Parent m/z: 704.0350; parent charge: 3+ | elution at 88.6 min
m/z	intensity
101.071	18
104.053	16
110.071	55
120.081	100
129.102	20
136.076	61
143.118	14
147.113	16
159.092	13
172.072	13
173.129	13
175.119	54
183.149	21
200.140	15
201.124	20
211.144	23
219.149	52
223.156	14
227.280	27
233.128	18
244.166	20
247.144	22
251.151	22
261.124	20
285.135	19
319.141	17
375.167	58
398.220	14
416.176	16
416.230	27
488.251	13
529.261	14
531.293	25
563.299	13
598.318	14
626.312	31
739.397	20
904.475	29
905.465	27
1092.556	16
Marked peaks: 416.230: y3 +HLF, 563.299: y4 +F, 904.475: y7 +PLM, 1092.556: y9 +ST, 247.144: b2 +VF, 531.293: b5 +GNL, 398.220: y3-H2O, 219.149: a2, 172.072: internal GN, 173.129: internal IS-CO, 183.149: internal LP-CO, 201.124: internal IS, 211.144: internal LP, 223.156: internal HL-CO, 233.128: internal PY-CO, 251.151: internal HL, 261.124: internal PY, 285.135: internal FH, 319.141: internal FGN, 375.167: internal PYN, 416.176: internal MFH, 488.251: internal NLPY, 529.261: internal LMFH, 626.312: internal PLMFH, 739.397: internal PLMFHL, 104.053: imm(M), 110.071: imm(H), 120.081: imm(F), 136.076: imm(Y)
Peptide call: VFGNLPYNISTPLMFHLF
Confidence: good
Close rivals: -
Mods: none | Theoretical neutral mass: 2109.0758 Da | Error: +3.5 ppm | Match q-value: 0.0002 | Neutral mass: 2109.083 Da | Residues whose order the peaks leave open: V1-F2, G3-L5, P6-I9, S10-T11, P12-M14, H16-F18

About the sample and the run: The digest was prepared with trypsin. Fragmentation method: HCD.